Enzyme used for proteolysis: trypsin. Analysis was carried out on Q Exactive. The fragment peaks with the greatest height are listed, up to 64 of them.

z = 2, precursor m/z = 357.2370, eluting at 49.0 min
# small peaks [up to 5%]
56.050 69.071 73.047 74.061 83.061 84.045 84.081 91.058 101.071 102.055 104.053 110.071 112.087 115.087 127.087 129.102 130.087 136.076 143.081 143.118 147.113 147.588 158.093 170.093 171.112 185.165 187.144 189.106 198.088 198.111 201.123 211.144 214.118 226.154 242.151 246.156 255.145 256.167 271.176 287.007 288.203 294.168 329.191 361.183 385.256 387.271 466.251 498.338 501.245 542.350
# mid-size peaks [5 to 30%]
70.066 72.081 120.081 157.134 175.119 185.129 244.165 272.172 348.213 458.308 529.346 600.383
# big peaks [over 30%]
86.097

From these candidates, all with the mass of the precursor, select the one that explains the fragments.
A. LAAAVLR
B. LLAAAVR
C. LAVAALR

Option A. Ion types: b and y; matched: 8 for A, 2 for B and 5 for C.

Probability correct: 98%
Peak labels:
- 86.097: immonium L/I
- 529.346: y5
- 157.134: a2
- 185.129: b2
- 72.081: immonium V
- 175.119: y1
- 600.383: y6
- 458.308: y4
- 387.271: y3
- 115.087: internal AA-28
- 143.118: internal AV-28
- 271.176: y2-17
- 143.081: internal AA
- 288.203: y2
- 242.151: internal AAV
- 256.167: b3
- 158.093: y1-17
- 112.087: immonium R-17
- 171.112: internal AV
- 214.118: internal AAA